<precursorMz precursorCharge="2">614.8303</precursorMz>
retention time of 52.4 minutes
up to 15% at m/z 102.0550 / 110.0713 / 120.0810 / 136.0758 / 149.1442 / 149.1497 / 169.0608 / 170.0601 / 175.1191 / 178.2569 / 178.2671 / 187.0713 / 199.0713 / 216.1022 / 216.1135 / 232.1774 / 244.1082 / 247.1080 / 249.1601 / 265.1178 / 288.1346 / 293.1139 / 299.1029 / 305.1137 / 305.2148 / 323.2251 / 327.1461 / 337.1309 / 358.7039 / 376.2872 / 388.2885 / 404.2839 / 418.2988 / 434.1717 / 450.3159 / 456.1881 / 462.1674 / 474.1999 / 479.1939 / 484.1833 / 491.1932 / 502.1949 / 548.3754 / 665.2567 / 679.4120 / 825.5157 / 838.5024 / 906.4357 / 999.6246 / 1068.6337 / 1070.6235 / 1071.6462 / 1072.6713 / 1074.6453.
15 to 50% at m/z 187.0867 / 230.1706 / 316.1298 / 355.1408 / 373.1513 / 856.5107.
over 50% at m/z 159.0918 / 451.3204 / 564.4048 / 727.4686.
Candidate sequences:
  EGWEYLK(tmtpro) (98%)
Mods: a TMTpro tag on K7
Explained intensity: 70%
Bond coverage: 5 of 6
Protein: MICOS complex subunit MIC13 (Micos13, Q8R404)
Organism: Mus musculus
Observed mass: 1227.646 Da
Identified fragments: 102.0550 (a(1)+), 136.0758 (immonium Y), 159.0918 (immonium W), 169.0608 (b(2)-H2O+), 187.0713 (b(2)+), 216.1135 (internal GW-CO), 244.1082 (internal GW), 265.1178 (internal EY-CO), 288.1346 (internal WE-CO), 293.1139 (internal EY), 305.2148 (intact tag), 316.1298 (internal WE), 355.1408 (b(3)-H2O+), 373.1513 (b(3)+), 451.3204 (y(1)+), 474.1999 (a(4)+), 479.1939 (internal WEY), 484.1833 (b(4)-H2O+), 502.1949 (b(4)+), 564.4048 (y(2)+), 665.2567 (b(5)+), 727.4686 (y(3)+), 838.5024 (y(4)-H2O+), 856.5107 (y(4)+)

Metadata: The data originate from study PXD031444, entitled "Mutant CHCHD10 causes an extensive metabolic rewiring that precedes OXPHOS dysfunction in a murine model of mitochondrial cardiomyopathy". The sample under study is from Mus musculus. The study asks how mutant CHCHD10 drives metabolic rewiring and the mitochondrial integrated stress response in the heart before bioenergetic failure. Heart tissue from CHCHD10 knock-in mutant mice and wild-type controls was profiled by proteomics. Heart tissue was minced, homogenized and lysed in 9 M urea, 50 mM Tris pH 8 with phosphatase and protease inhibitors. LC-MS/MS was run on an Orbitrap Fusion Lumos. Conditions of this sample: material: heart. Protease for the digest: trypsin. Fragmentation: HCD; instrument: Orbitrap Fusion Lumos.